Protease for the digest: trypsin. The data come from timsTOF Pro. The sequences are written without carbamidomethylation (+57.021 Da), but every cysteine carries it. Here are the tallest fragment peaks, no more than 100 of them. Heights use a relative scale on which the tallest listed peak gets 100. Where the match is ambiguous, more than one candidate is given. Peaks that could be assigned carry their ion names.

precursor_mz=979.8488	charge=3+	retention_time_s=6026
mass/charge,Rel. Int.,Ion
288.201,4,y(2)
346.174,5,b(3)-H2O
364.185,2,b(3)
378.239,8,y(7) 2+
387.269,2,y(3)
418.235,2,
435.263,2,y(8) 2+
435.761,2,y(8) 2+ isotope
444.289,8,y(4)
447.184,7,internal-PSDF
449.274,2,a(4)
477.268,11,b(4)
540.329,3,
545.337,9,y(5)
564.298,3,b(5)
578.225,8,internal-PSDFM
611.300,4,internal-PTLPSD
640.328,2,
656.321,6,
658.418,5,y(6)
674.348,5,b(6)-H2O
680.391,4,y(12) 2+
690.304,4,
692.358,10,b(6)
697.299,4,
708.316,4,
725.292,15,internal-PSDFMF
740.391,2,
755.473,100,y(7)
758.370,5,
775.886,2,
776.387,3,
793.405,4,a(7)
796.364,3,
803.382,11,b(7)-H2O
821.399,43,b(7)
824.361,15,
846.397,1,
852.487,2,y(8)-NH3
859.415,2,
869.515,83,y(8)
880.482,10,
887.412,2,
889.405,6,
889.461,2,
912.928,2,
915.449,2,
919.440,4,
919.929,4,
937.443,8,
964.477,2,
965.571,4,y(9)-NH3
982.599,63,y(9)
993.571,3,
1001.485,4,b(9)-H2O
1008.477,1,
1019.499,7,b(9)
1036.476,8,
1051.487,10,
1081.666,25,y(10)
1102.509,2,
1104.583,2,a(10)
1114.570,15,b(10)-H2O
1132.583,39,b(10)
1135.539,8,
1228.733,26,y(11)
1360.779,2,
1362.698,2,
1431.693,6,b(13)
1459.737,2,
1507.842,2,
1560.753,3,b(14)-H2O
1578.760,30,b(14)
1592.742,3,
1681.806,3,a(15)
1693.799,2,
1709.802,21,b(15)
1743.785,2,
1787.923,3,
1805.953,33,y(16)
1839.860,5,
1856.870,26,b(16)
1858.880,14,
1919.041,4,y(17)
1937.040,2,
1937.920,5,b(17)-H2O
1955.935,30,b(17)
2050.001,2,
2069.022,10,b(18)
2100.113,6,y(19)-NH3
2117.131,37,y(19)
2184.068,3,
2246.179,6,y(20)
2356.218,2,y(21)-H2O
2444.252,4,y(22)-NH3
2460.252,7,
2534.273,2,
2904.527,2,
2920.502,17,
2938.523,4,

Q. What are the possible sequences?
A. YSLISQEPTLPSDFMFVINPITGVIR, probability 99%

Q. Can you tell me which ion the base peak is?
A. m/z 755.473 is assigned as y(7), that is, the last 7 residues (PITGVIR), charge 1+.